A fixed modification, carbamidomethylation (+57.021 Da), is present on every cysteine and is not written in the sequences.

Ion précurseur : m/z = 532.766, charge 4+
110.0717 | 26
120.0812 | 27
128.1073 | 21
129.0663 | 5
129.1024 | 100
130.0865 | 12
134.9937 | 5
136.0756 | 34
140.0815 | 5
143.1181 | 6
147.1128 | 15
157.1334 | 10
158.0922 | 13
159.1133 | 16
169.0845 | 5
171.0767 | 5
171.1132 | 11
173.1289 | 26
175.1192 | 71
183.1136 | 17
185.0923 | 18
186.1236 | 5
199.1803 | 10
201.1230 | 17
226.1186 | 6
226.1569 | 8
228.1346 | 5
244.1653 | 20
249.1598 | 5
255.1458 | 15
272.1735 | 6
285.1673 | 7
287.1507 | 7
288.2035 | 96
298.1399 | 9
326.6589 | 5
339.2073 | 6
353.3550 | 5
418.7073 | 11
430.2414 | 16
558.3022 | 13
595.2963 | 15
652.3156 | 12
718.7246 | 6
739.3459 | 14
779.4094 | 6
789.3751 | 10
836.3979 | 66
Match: VTDPTTEAHLNLPSGPAHDR (90%)
Elemental formula: C90H142N28O32 | Theoretical neutral mass: 2127.0345 Da | Share of listed intensity explained: 36% | Cleavages seen: 6 of 19 | Protein match: Plastocyanin-like domain-containing protein (LOC100839694, I1HBL0) | Residues: 217-236 | Taxon: Brachypodium distachyon
Fragment matches:
- Imm-H, 110.0717
- y1-NH3, 158.0922
- a2, 173.1289
- y1, 175.1192
- b2-H2O, 183.1136
- b2, 201.1230
- GPA internal, 226.1186
- b3-H2O, 298.1399
- y6(2+), 326.6589
- y8(2+), 418.7073
- y5, 595.2963
- y6, 652.3156
- y7, 739.3459
- y8, 836.3979

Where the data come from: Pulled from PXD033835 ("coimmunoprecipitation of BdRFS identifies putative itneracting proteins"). The sample derives from Brachypodium distachyon. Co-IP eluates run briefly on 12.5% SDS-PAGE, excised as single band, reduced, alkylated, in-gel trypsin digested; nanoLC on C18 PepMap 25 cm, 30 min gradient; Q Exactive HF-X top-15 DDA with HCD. Enzyme: trypsin. Where isotope peaks gave a fragment's charge, it was converted to its singly charged m/z.